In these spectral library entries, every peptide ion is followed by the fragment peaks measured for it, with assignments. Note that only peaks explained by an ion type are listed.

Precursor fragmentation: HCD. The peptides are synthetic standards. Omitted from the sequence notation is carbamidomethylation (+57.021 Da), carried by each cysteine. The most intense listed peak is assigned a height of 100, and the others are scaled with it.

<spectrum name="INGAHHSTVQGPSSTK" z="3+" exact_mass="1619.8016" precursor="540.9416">
<moz>110.0709 129.1021 147.1128 248.1593 400.6936 519.2723 576.2996 687.3370 697.3458 704.3519 737.8479 745.8522 754.3656 991.5235 1128.5782</moz>
<rel_int>25 21 12 19 30 29 63 43 78 51 33 56 100 36 24</rel_int>
<ion>"immonium H" "y1-H2O" "y1" "y2" "b8-H2O^2+" "y5" "y6" "b14^2+" "y14^2+" "y7" "b15^2+" "y15-NH3^2+" "y15^2+" "y10" "y11"</ion>
</spectrum>
Reliability: 0.99

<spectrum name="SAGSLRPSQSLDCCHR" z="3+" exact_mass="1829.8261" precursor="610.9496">
<moz>131.0817 159.0764 175.1191 216.0971 303.1294 316.6227 374.1370 430.6801 442.7325 472.2100 474.1923 477.2461 486.2520 558.2592 572.3148 581.9377 630.2598 632.2391 708.3118 747.2668 764.8614 808.3751 827.8856 828.3786 836.8861 860.3497 872.4037 884.4625 947.3935 953.4770 971.4858 1199.6093</moz>
<rel_int>27 24 5 4 2 8 5 3 3 3 5 4 4 8 4 11 4 8 6 19 10 12 4 11 100 5 7 3 6 2 6 3</rel_int>
<ion>"a2" "b2" "y1" "b3" "b4" "y4^2+" "y5^2+" "y6^2+" "b9^2+" "y3" "y7^2+" "b10-H2O^2+" "b10^2+" "y14^3+" "b6" "y15^3+" "y10^2+" "y4" "y11^2+" "y5" "y12^2+" "y13^2+" "y14-H2O^2+" "y14-NH3^2+" "y14^2+" "y6" "y15^2+" "b9" "y7" "b10-H2O" "b10" "b12"</ion>
</spectrum>
Reliability: 0.99

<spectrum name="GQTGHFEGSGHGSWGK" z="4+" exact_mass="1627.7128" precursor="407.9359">
<moz>101.0708 102.0548 110.0714 120.0808 129.1023 130.0860 147.1129 159.0912 167.0924 169.0607 186.0871 195.0866 204.1344 249.1240 277.1190 285.1356 296.1353 336.1661 390.2143 429.1939 436.7045 448.2017 477.2481 481.8850 492.2203 501.2256 501.7251 534.2657 574.7642 671.3309 872.4000</moz>
<rel_int>7 9 100 53 69 30 39 14 11 32 23 18 28 17 8 11 19 20 12 20 15 12 8 10 18 8 9 60 20 9 11</rel_int>
<ion>"immonium Q" "immonium E" "immonium H" "immonium F" "y1-H2O" "y1-NH3" "y1" "immonium W" "internal GH-CO" "b2-NH3" "b2" "internal GH" "y2" "internal FE-CO" "internal FE" "internal HF" "internal TGH" "y6^2+" "y3" "y12^3+" "y9^2+" "y13^3+" "y4" "y14^3+" "y10-H2O^2+" "y10^2+" "y10^2+ M+1" "y5" "y11^2+" "y6" "y9"</ion>
</spectrum>
Reliability: 0.99